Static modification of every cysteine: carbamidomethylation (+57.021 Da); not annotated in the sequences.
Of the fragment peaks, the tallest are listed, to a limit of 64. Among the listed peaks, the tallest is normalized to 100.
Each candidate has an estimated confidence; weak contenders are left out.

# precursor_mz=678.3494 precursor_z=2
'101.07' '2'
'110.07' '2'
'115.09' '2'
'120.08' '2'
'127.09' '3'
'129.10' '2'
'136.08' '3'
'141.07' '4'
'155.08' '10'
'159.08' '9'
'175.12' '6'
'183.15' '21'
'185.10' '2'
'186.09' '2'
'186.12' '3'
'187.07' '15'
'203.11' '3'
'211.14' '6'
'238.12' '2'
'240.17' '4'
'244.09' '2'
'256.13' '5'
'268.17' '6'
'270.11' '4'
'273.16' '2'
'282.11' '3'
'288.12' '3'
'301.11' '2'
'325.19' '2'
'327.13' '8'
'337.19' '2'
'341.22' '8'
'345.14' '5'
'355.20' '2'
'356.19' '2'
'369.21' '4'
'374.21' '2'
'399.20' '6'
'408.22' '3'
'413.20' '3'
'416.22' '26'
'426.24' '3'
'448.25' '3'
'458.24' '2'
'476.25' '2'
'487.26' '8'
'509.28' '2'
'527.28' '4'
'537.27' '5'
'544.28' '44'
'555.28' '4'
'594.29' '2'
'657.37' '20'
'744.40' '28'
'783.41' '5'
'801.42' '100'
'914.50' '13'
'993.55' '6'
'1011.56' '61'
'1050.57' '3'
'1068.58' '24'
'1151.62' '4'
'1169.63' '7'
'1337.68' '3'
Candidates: {"SAEAVPSLNGSPAR": "65%", "SAEAPVSLNGSPAR": "25%"}
These differ by one swap of neighbours.
Peak annotations (best match): 801.42 -> y8; 1068.58 -> y11; 159.08 -> b2; 487.26 -> y5; 175.12 -> y1; 268.17 -> internal AVP; 537.27 -> b6-H2O; 256.13 -> internal SPA; 783.41 -> y8-H2O; 527.28 -> a6; 555.28 -> b6; 270.11 -> b3-H2O; 141.07 -> b2-H2O; 288.12 -> b3; 1050.57 -> y11-H2O; 355.20 -> internal AVPS; 238.12 -> internal SPA-H2O

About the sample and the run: Species: Danio rerio. Sample conditions: material: larval heads. Enzymatic digestion was performed using trypsin. Mass spectrometer used: Q Exactive. Processing: isotope clusters collapsed and converted to charge 1; other peaks left as measured.